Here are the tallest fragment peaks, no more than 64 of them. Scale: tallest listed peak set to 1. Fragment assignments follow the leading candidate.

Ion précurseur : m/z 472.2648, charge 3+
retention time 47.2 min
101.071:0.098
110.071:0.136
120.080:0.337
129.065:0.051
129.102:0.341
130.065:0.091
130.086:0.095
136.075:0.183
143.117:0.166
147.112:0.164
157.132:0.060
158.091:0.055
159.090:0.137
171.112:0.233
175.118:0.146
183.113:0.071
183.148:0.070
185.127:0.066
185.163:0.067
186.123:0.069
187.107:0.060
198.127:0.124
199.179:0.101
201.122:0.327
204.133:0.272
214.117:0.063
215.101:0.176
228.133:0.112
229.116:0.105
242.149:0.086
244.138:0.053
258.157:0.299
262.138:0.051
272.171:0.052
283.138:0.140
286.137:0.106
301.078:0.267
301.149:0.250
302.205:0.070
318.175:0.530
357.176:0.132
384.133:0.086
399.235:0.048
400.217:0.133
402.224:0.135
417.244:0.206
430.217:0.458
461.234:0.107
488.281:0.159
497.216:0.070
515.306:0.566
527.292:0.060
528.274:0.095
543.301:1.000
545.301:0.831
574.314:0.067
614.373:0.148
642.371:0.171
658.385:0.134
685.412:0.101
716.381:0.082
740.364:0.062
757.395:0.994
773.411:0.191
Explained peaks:
  147.112 y1+
  204.133 y2+
  318.175 y3+
  417.244 y4+
  488.281 y5+
  545.301 y6+
  658.385 y7+
  773.411 y8+
  244.138 b2+
  430.217 b3+
  543.301 b4+
  642.371 b5+
  757.395 b6+
  129.102 y1-H2O+
  130.086 y1-NH3+
  186.123 y2-H2O+
  187.107 y2-NH3+
  301.149 y3-NH3+
  399.235 y4-H2O+
  400.217 y4-NH3+
  528.274 y6-NH3+
  740.364 b6-NH3+
  402.224 a3+
  515.306 a4+
  614.373 a5+
  101.071 internal-GA-CO
  129.065 internal-GA
  143.117 internal-LG-CO
  171.112 internal-LG
  201.122 internal-DL-CO
  214.117 internal-VN
  215.101 internal-VD
  228.133 internal-GAV
  229.116 internal-DL
  242.149 internal-LGA
  286.137 internal-DLG
  357.176 internal-DLGA
  159.090 immonium W
Peptide call: RSWIVDLGAVNGK
P(correct): 99%
Runners-up: none found
Molecular formula: C63H103N19O18; Error: -0.2 ppm; Bond coverage: 11 of 12; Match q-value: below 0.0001; Source protein: Bicarbonate transporter-like transmembrane domain-containing protein (PTTT1_LOCUS30024, A0A8J9TQ35); Residues: 240-252; Taxon: Phaeodactylum tricornutum

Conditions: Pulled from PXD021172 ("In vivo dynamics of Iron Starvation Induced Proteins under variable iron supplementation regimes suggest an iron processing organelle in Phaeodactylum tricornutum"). The material is from Phaeodactylum tricornutum. Sample conditions: material: cells. Digestion: trypsin. Spectra from Q Exactive Plus.